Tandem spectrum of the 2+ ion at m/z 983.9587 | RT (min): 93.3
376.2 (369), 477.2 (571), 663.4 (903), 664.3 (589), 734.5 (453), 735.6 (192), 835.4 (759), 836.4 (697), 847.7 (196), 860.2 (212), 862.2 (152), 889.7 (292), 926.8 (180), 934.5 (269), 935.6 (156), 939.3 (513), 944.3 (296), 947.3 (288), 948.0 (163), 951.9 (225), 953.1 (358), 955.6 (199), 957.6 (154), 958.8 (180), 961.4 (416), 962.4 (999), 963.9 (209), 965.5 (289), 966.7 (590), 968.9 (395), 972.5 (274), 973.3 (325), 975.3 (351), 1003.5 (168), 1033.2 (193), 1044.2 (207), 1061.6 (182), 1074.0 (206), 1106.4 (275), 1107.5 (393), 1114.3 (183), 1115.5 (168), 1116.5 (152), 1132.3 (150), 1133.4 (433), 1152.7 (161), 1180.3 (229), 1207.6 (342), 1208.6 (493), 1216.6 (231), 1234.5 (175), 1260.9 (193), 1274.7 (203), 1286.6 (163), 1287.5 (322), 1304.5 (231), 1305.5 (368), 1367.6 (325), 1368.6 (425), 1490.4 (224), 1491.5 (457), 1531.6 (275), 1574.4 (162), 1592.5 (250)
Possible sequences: {"SDAYYC[Carbamidomethyl]TGDVTAWTK[TMT6plex]": 0.99}
Mods: carbamidomethylation on C6 and a TMT 6/10/11-plex tag on K15
Chemical formula: C84[13C]4H128N19[15N]O29S
Calculated monoisotopic mass: 1965.8981 Da
Error: +2.4 ppm
Bonds covered: 9 of 14
Protein match: Poly [ADP-ribose] polymerase 1 (PARP1, P09874)
Protein positions: 306-320
Taxon: Homo sapiens
Residues the ladder does not order: S1-Y5, G8-D9
Peak annotations: 376.2 y1, 477.2 y2, 663.4 y3, 734.5 y4, 735.6 y4 iso1, 835.4 y5, 934.5 y6, 935.6 y6 iso1, 1033.2 b9, 1106.4 y8, 1132.3 b10, 1207.6 y9, 1286.6 b12-18, 1304.5 b12, 1367.6 y10, 1490.4 b13

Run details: organism=Homo sapiens. Proteins were subjected to digestion with trypsin. MS2 spectra: CID, acquired on Orbitrap Fusion. Fragments were measured at unit resolution, so match them within 0.5 m/z.